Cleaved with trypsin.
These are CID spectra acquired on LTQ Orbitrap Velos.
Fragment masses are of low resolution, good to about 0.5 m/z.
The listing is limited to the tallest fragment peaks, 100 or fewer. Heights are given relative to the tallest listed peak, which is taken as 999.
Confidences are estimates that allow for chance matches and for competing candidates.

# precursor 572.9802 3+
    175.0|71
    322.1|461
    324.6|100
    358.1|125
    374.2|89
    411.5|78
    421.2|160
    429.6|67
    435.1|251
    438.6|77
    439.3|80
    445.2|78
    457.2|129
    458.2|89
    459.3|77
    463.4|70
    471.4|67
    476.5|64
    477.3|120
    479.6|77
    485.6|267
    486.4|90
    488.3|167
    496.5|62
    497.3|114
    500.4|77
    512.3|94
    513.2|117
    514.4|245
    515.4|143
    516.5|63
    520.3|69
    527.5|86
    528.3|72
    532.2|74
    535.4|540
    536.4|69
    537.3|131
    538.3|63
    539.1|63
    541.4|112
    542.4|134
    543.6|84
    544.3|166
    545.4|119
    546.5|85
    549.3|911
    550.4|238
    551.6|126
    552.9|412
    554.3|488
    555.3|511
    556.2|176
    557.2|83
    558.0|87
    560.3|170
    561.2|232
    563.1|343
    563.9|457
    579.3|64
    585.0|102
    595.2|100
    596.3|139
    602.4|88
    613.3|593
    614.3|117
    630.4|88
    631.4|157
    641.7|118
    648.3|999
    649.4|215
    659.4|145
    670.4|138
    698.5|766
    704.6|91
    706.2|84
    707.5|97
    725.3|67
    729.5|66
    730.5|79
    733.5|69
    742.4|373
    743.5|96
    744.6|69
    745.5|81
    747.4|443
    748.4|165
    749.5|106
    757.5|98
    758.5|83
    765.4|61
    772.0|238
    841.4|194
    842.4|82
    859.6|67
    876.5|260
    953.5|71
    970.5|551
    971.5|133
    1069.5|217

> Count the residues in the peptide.
Length: 15 residues.

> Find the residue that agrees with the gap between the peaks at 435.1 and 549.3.
The difference is 114.2, which corresponds to asparagine (N), residue mass 114.0.

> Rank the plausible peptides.
ASNQLVEVEVVNIFR [high, 99%]

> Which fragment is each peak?
y1 at 175.0, y2 at 322.1, y3 at 435.1, y4 at 549.3, y5 at 648.3, y6 at 747.4, y6^2 at 374.2, y7 at 876.5, y8^2 at 488.3, y9^2 at 552.9, y10^2 at 602.4, b6 at 613.3, b7 at 742.4, b8 at 841.4, b8^2 at 421.2, b9 at 970.5, b9^2 at 485.6, b10 at 1069.5, b10^2 at 535.4, b11^2 at 585.0, b13^2 at 698.5, b14^2 at 772.0, y5-NH3 at 631.4, y6-H2O at 729.5, b7-NH3 at 725.3, y4 iso1 at 550.4, b6 iso1 at 614.3, y5 iso1 at 649.4, b7 iso1 at 743.5, y6 iso1 at 748.4, b8 iso1 at 842.4, b9 iso1 at 971.5

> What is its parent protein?
SEA domain-containing protein (A0A8D1D3B7), residues 1107 to 1121 (shared; other genes: 13).